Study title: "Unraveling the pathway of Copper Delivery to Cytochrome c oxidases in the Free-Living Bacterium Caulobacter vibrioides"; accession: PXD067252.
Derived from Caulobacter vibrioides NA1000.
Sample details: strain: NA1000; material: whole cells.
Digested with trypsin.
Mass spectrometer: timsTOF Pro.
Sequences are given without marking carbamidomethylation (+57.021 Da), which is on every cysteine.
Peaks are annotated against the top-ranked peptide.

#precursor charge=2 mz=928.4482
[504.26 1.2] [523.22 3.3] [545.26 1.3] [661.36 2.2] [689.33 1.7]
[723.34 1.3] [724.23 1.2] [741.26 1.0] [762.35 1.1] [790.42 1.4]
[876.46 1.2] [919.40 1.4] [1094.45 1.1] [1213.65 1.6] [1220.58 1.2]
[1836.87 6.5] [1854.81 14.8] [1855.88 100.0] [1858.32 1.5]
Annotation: 1855.88 (p), 523.22 (b5), 661.36 (y6), 689.33 (b13-H2O++), 790.42 (y7), 723.34 (b7), 1220.58 (y11)
Ranking:
1. HAAQDLSDDIETVTGQR | probable, 90%
Modified residues: none
Elemental formula: C75H122N24O31
Calculated mass: 1854.8708 Da
Mass error: +6.0 ppm
Intensity explained: 77%
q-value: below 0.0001
Organism: Caulobacter vibrioides
Observed mass: 1854.882 Da